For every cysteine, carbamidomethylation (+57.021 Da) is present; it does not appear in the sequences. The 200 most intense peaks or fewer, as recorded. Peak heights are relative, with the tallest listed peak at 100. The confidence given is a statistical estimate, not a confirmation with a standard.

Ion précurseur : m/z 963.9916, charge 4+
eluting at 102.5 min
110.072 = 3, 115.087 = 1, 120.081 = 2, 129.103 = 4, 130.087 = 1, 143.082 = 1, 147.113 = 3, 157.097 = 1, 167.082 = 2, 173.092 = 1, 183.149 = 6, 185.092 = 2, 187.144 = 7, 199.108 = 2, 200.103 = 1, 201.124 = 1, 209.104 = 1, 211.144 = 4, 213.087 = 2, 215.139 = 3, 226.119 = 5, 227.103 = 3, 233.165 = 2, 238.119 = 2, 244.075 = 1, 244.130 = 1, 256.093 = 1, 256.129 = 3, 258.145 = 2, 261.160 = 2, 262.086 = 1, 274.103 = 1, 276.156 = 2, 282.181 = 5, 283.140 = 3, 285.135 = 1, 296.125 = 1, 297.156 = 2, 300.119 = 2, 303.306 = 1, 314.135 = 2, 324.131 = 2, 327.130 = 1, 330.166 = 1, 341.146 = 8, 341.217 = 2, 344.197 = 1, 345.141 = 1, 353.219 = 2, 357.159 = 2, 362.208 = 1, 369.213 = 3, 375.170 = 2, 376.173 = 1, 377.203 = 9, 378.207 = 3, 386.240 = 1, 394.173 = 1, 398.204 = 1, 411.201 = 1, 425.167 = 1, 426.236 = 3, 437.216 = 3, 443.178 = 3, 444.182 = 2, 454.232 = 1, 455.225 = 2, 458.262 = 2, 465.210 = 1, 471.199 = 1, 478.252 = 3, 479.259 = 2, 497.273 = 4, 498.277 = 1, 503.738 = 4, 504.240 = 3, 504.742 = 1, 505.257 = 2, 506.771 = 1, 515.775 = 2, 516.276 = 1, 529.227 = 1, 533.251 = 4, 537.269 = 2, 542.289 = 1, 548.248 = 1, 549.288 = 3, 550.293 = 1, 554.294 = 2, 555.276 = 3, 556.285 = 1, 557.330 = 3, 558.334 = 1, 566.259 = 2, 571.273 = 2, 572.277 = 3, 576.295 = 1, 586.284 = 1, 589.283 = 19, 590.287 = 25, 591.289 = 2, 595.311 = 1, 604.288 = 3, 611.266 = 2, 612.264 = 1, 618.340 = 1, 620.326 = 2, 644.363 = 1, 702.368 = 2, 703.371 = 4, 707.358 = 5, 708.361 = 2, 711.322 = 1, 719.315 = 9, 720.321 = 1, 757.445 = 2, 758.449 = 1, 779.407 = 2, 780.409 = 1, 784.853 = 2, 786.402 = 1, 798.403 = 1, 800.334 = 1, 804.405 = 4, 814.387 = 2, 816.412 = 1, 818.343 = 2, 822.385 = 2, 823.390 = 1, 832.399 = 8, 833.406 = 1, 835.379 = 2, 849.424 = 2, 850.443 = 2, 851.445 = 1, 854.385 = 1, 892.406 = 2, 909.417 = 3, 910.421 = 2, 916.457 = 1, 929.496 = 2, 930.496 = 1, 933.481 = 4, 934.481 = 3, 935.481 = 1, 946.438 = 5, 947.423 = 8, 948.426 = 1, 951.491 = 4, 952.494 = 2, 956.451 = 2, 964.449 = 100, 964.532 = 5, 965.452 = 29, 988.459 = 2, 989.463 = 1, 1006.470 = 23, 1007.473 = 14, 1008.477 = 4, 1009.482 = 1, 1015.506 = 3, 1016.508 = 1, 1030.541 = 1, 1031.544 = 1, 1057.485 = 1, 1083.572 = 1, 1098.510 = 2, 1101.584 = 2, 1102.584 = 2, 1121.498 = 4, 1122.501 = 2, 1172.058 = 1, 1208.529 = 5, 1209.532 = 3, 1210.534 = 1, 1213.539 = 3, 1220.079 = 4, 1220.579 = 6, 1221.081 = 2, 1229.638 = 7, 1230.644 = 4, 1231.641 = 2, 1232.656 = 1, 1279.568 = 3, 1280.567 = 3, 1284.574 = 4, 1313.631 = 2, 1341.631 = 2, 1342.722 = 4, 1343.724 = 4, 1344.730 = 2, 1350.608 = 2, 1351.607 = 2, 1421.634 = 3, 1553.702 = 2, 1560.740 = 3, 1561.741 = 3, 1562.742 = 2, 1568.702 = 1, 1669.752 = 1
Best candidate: TLDKVSLGDTAQIPSALQGPQATPLAASDPSDSAATTEK
Conf.: 0.99
Also possible: -
Calculated mass: 3851.9276 Da; Precursor mass error: +2.5 ppm; Bonds covered: 26 of 38; Protein match: Partner of Y14 and mago (Pym1, Q8CHP5); Organism: Mus musculus; Neutral mass: 3851.937 Da; Order taken from the database: T1-L2, G8-D9, P14-T23, P24-L25
Fragment annotation: 147.113 y1 | 276.156 y2 | 377.203 y3 | 478.252 y4 | 549.288 y5 | 620.326 y6 | 707.358 y7 | 822.385 y8 | 909.417 y9 | 1006.470 y10 | 503.738 y10^2 | 1121.498 y11 | 1208.529 y12 | 1279.568 y13 | 1350.608 y14 | 1560.740 y16 | 215.139 b2 | 330.166 b3 | 458.262 b4 | 557.330 b5 | 644.363 b6 | 757.445 b7 | 929.496 b9 | 1030.541 b10 | 515.775 b10^2 | 1101.584 b11 | 1229.638 b12 | 1342.722 b13 | 129.103 y1-H2O | 130.087 y1-NH3 | 258.145 y2-H2O | 988.459 y10-H2O | 506.771 b10-H2O^2 | 1083.572 b11-H2O | 542.289 b11-H2O^2 | 187.144 a2 | 226.119 int(AAT-H2O) | 238.119 int(PSA-H2O) | 244.130 int(AAT) | 256.093 int(GDT-H2O) | 256.129 int(PSA) | 274.103 int(GDT) | 282.181 int(PLA) | 283.140 int(QGP) | 297.156 int(PQA) | 300.119 int(SDP) | 345.141 int(GDTA) | 353.219 int(PLAA) | 369.213 int(IPSA) | 398.204 int(PQAT) | 411.201 int(QGPQ) | 426.236 int(QIPS) | 497.273 int(PSALQ) | 529.227 int(PSDSAA) | 554.294 int(PSALQG) | 555.276 int(PLAASD) | 378.207 y3 M+1 | 479.259 y4 M+1 | 498.277 int(PSALQ) M+1 | 504.240 y10^2 M+1 | 504.742 y10^2 M+2 | 516.276 b10^2 M+1 | 550.293 y5 M+1 | 558.334 b5 M+1 | 708.361 y7 M+1 | 758.449 b7 M+1 | 823.390 y8 M+1 | 910.421 y9 M+1 | 930.496 b9 M+1 | 989.463 y10-H2O M+1 | 1007.473 y10 M+1 | 1008.477 y10 M+2 | 1009.482 y10 M+3 | 1031.544 b10 M+1 | 1102.584 b11 M+1 | 1122.501 y11 M+1 | 1209.532 y12 M+1 | 1210.534 y12 M+2 | 1230.644 b12 M+1 | 1231.641 b12 M+2 | 1280.567 y13 M+1 | 1343.724 b13 M+1 | 1344.730 b13 M+2 | 1351.607 y14 M+1 | 1561.741 y16 M+1 | 1562.742 y16 M+2

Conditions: The sample derives from Mus musculus. Conditions of this sample: strain: C57BL/6J; material: isolated lung alveolar type 2 cells; genotype: wild type (WT/CreERT). The proteins had been digested by trypsin. Spectra from Q Exactive HF, fragmentation method HCD.